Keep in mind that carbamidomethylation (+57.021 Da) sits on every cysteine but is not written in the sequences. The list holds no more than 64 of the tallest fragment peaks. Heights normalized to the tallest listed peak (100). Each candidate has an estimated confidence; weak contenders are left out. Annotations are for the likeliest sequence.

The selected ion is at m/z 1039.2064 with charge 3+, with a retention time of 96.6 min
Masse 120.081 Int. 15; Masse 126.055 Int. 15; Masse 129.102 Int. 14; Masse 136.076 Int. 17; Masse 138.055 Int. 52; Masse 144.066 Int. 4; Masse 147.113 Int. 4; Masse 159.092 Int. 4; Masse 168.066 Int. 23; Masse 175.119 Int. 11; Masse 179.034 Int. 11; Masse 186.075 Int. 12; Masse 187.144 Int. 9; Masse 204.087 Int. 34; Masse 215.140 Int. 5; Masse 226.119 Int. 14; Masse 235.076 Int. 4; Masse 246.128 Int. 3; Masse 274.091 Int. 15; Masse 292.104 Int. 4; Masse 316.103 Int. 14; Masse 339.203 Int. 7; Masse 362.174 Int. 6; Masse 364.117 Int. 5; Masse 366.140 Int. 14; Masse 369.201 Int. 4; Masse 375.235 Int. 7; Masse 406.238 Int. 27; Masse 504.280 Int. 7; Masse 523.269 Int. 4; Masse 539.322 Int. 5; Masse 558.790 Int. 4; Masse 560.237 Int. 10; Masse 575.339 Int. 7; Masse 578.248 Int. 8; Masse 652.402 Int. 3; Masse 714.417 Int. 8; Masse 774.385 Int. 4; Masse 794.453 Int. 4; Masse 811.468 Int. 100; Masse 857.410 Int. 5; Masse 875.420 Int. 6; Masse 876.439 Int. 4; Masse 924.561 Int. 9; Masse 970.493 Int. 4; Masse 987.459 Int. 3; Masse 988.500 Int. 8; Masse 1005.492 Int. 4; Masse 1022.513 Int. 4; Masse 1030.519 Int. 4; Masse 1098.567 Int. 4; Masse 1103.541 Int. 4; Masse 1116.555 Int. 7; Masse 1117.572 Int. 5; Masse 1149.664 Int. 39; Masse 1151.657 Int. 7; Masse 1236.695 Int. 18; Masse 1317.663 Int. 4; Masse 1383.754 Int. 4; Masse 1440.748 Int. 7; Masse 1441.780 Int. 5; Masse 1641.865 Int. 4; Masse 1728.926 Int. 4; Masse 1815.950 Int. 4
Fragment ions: 175.119 is y1 +R | 375.235 is y3 +TV | 504.280 is y4 +E | 714.417 is y6 +PI | 811.468 is y7 +P | 406.238 is y7(2+) | 924.561 is y8 +L | 1149.664 is y10 +PQ | 575.339 is y10(2+) | 1236.695 is y11 +S | 1383.754 is y12 +F | 1641.865 is y16 | 1815.950 is y18 +SS | 215.140 is b2 +TI | 362.174 is b3 +M(ox) | 578.248 is b5 +SE | 875.420 is b8 +PTV | 988.500 is b9 +I | 1116.555 is b11 +GA | 794.453 is y7-17 | 560.237 is b5-18 | 857.410 is b8-18 | 970.493 is b9-18 | 1098.567 is b11-18 | 187.144 is a2 | 226.119 is int PQ | 235.076 is int M(ox)S | 339.203 is int PQL | 364.117 is int M(ox)SE | 539.322 is int PTVIGA | 120.081 is F immonium
Candidates:
1) TIM(ox)SEPTVIGAIASSGGSGFSPQLPPIETVR, 99%
Modifications: oxidation on M3 | Calculated monoisotopic mass: 3114.5907 Da | Explained intensity: 54% | Residues whose order the peaks leave open: T1-I2, S4-E5, P6-V8, G10-A11, I12-A13, G16-G19, P22-Q23, P26-I27, T29-V30

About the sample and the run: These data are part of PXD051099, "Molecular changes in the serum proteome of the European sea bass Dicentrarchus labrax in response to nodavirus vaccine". Sample source (organism): Dicentrarchus labrax. The sample: material: blood serum. The peptides come from proteins digested with trypsin. Measurements were performed with Orbitrap Exploris 480 as the instrument.